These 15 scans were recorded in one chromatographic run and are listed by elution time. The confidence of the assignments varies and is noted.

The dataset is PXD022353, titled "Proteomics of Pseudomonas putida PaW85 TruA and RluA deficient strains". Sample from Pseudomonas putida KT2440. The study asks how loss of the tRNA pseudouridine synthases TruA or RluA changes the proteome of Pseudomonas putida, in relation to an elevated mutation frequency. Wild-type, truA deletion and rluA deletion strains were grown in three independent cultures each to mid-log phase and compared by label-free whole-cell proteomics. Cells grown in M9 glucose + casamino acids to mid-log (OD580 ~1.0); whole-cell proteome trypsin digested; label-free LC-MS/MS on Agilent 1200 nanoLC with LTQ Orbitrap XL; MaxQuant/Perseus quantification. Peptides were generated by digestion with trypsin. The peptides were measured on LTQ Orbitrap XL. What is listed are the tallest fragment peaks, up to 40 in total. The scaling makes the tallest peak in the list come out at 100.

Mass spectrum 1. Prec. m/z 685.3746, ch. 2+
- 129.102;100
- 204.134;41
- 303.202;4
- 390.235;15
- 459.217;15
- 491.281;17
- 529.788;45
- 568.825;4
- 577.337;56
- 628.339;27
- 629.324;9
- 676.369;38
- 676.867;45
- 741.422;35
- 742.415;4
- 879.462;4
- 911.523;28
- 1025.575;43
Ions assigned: 129.102 (y1-H2O), 577.337 (y11^2), 676.867 (precursor-NH3^2), 1025.575 (y10), 204.134 (y2), 676.369 (precursor-H2O^2), 741.422 (y7), 911.523 (y9), 628.339 (y6), 491.281 (y5), 459.217 (b4), 390.235 (y4), 629.324 (b6), 568.825 (y11-NH3^2), 742.415 (b7), 879.462 (b8), 303.202 (y3)
Interpretation: TDKNGIIHTSVGK
Confidence: confident, 99%
Calculated monoisotopic mass: 1368.7361 Da; Cleavages seen: 9 of 12

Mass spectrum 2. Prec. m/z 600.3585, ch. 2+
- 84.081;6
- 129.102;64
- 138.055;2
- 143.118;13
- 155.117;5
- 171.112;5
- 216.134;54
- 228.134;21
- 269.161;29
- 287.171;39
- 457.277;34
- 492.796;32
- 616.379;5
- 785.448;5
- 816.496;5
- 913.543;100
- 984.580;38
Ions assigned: 913.543 (y8), 129.102 (y1-H2O), 216.134 (b2), 287.171 (b3), 984.580 (y9), 457.277 (y8^2), 492.796 (y9^2), 269.161 (b3-H2O), 84.081 (K-NH3 immonium), 616.379 (y5), 816.496 (y7)
Interpretation: SKAPSLAELRK
Confidence: fairly confident, 90%
Calculated monoisotopic mass: 1198.7034 Da; Cleavages seen: 4 of 10

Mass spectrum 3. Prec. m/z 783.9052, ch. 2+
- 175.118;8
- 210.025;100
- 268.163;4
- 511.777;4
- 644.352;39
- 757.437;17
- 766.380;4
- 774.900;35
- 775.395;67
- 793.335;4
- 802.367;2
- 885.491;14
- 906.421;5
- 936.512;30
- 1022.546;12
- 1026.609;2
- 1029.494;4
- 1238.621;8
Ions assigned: 775.395 (precursor-NH3^2), 644.352 (y5), 774.900 (precursor-H2O^2), 757.437 (y6), 885.491 (y7), 1022.546 (y8), 175.118 (y1), 1238.621 (y10), 906.421 (b8-NH3), 793.335 (b7-NH3), 511.777 (y8^2)
Interpretation: QTVSEHQLPLQMR
Confidence: confident, 99%
Calculated monoisotopic mass: 1565.7984 Da; Cleavages seen: 6 of 12

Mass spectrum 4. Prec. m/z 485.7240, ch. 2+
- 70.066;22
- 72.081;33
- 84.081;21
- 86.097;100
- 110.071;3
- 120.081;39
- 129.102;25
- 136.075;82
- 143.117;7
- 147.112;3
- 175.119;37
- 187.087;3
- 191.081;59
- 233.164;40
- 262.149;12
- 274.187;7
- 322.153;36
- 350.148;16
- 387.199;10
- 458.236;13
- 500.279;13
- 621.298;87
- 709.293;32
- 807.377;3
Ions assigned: 621.298 (y5), 136.075 (Y immonium), 175.119 (y1), 322.153 (a2), 70.066 (P immonium), 350.148 (b2), 458.236 (y4), 387.199 (y3), 807.377 (y6)
Interpretation: YWYAPDR
Confidence: confident, 99%
Calculated monoisotopic mass: 969.4345 Da; Cleavages seen: 5 of 6

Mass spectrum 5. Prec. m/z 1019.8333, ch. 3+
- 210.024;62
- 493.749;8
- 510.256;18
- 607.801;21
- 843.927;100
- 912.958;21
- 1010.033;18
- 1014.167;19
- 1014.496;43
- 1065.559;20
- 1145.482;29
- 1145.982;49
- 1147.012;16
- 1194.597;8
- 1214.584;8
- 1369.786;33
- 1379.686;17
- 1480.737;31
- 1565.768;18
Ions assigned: 1014.496 (precursor-NH3^3 isotope), 1480.737 (y13), 607.801 (b12^2), 1065.559 (y9), 1014.167 (precursor-NH3^3), 510.256 (y4), 1379.686 (y12), 493.749 (b10^2), 1194.597 (y10), 1214.584 (b12)
Interpretation: VTGSKVNGNEVEVTYTNAEGEQKITFDK
Confidence: fairly confident, 90%
Calculated monoisotopic mass: 3056.4938 Da; Cleavages seen: 7 of 27

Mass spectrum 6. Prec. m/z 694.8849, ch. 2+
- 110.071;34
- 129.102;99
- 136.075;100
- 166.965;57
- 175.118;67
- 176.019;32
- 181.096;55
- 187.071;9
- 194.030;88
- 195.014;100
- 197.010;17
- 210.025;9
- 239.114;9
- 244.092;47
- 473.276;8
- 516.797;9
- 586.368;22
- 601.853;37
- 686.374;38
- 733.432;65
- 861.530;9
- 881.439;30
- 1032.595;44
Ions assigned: 175.118 (y1), 733.432 (y6), 244.092 (b3), 1032.595 (y9), 686.374 (precursor-NH3^2), 601.853 (y11^2), 586.368 (y5), 861.530 (y7), 516.797 (y9^2), 187.071 (b2), 473.276 (y4)
Interpretation: GEGLGNKFLANIR
Confidence: confident, 99%
Calculated monoisotopic mass: 1387.7572 Da; Cleavages seen: 8 of 12

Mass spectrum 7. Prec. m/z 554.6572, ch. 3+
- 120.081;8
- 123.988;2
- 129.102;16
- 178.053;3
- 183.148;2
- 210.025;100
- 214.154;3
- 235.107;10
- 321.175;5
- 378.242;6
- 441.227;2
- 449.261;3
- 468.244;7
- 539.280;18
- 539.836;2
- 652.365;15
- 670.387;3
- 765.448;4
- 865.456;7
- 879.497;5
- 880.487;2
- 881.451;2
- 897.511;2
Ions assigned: 539.280 (y5), 129.102 (y1-H2O), 652.365 (y6), 120.081 (F immonium), 468.244 (y4), 321.175 (y3), 879.497 (y8), 765.448 (y7), 670.387 (b7), 449.261 (b9^2), 897.511 (b9), 880.487 (b9-NH3)
Interpretation: GKKVGEALNLLAFSSK
Confidence: fairly confident, 90%
Calculated monoisotopic mass: 1660.9512 Da; Cleavages seen: 7 of 15

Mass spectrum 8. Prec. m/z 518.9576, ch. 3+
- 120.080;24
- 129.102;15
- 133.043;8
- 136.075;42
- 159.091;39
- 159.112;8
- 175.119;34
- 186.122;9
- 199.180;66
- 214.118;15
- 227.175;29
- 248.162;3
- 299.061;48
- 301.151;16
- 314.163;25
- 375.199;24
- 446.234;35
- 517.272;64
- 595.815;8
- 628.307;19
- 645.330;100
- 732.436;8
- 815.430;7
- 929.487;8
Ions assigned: 645.330 (y6), 199.180 (a2), 517.272 (y5), 446.234 (y4), 175.119 (y1), 227.175 (b2), 314.163 (y6-H2O^2), 375.199 (y3), 628.307 (y6-NH3), 301.151 (internal SVN), 214.118 (internal VN), 186.122 (internal VN-CO), 929.487 (y9), 815.430 (y8)
Interpretation: IISVNVNGIQAAAER
Confidence: confident, 99%
Calculated monoisotopic mass: 1553.8526 Da; Cleavages seen: 8 of 14

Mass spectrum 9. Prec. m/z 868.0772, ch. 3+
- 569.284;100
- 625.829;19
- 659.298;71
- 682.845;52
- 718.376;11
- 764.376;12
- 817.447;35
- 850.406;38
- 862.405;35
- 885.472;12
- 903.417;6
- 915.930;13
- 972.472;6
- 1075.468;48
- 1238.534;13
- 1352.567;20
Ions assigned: 569.284 (b10^2), 659.298 (y5), 682.845 (b12^2), 1075.468 (y9), 850.406 (b15^2), 862.405 (precursor-NH3^3), 1352.567 (y11), 625.829 (b11^2), 915.930 (b16^2), 1238.534 (y10), 885.472 (b8), 764.376 (b13^2), 903.417 (y7), 972.472 (b17^2)
Interpretation: RTEILNASHDLNYGDMIPEEER
Confidence: fairly confident, 90%
Calculated monoisotopic mass: 2601.2129 Da; Cleavages seen: 8 of 21

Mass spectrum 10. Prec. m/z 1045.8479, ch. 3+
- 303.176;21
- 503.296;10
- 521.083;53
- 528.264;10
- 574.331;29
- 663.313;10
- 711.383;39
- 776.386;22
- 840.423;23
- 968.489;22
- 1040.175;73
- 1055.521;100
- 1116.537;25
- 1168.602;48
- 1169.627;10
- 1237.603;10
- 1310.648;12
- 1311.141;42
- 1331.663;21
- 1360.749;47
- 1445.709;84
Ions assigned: 1055.521 (y10), 1445.709 (y13), 1040.175 (precursor-NH3^3), 1168.602 (y11), 711.383 (y7), 574.331 (y6), 1116.537 (y20^2), 840.423 (y8), 968.489 (y9), 776.386 (b8), 303.176 (y3), 1331.663 (y12), 1310.648 (y23^2), 503.296 (y5), 663.313 (b7), 528.264 (y10^2)
Interpretation: GSDAGKFLQGQLTC[Carbamidomethyl]NINYLSQEHASLGAR
Confidence: confident, 99%
Calculated monoisotopic mass: 3134.5203 Da; Cleavages seen: 14 of 28

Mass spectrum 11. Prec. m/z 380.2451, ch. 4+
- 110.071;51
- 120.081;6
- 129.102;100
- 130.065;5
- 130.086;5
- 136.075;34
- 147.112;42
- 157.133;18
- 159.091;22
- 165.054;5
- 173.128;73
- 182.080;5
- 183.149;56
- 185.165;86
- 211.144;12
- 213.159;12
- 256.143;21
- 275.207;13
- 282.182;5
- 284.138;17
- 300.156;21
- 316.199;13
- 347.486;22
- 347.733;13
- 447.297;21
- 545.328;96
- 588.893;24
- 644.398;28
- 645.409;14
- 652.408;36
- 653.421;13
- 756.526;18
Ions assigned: 129.102 (y1-H2O), 110.071 (H immonium), 147.112 (y1), 588.893 (y11^2), 347.486 (y13^4), 447.297 (y8^2), 756.526 (y7), 275.207 (y2), 130.086 (y1-NH3)
Interpretation: MPLAVLHALALIKK
Confidence: tentative, 45%
Other possibilities: MPIAVLHALALIKK [tentative, 45%]
I/L variants: identical fragment masses.

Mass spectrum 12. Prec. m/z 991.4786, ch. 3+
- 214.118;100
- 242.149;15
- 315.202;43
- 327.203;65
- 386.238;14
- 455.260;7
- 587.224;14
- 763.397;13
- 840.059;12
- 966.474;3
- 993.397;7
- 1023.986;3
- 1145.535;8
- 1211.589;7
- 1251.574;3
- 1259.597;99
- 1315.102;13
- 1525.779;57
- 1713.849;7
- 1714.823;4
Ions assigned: 214.118 (b2), 1259.597 (b11), 327.203 (b3), 1525.779 (y15), 315.202 (y3), 242.149 (internal LQ), 386.238 (y4), 587.224 (internal PMGWD), 763.397 (y15^2), 1315.102 (y25-NH3^2), 1145.535 (y22^2), 1713.849 (y17), 455.260 (b4), 966.474 (y19^2), 1023.986 (y20^2)
Interpretation: NVLQPMGWDAFGMPAENAAMKNNVAPAK
Confidence: fairly confident, 90%
Calculated monoisotopic mass: 2971.4143 Da; Cleavages seen: 10 of 27

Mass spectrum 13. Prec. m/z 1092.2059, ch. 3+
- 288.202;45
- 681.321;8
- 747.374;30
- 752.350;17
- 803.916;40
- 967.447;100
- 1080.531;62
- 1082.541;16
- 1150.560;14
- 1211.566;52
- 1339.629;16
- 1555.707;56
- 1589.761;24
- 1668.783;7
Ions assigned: 967.447 (y8), 1080.531 (y9), 1555.707 (y13), 1211.566 (y10), 288.202 (y2), 803.916 (b14^2), 747.374 (b13^2), 752.350 (y6), 1339.629 (y11), 1150.560 (b10), 681.321 (y5), 1668.783 (y14)
Interpretation: MKAFADKQETPFVLIDTQMISQAYDDLR
Confidence: fairly confident, 90%
Calculated monoisotopic mass: 3273.6050 Da; Cleavages seen: 11 of 27

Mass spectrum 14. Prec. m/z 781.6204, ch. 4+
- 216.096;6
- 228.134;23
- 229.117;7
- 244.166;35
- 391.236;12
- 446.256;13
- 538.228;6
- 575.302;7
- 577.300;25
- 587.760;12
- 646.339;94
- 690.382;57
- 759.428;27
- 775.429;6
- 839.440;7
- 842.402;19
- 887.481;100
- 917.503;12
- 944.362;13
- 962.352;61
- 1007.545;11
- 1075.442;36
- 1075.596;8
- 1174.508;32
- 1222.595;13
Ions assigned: 962.352 (b8), 690.382 (y6), 1075.442 (b9), 244.166 (y2), 1174.508 (b10), 577.300 (y5), 228.134 (internal NI), 944.362 (b8-H2O), 391.236 (y3), 587.760 (b10^2), 917.503 (y8), 1075.596 (y10), 229.117 (internal VE), 216.096 (internal TN), 538.228 (b9^2)
Interpretation: SWHDDYSALVVENFGEAQGTNILADFPK
Confidence: fairly confident, 90%
Calculated monoisotopic mass: 3122.4621 Da; Cleavages seen: 9 of 27

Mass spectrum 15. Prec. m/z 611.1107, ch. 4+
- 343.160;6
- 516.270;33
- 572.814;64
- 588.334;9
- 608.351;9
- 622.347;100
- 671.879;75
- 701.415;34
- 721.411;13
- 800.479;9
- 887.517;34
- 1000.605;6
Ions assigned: 622.347 (b12^2), 671.879 (b13^2), 572.814 (b11^2), 887.517 (y8), 701.415 (y6), 516.270 (b10^2), 721.411 (b14^2), 588.334 (y5), 800.479 (y7), 343.160 (internal IDN), 1000.605 (y9)
Interpretation: IAVHRPQGGDLVVVLSVIDNLVK
Confidence: fairly confident, 90%
Calculated monoisotopic mass: 2440.4166 Da; Cleavages seen: 9 of 22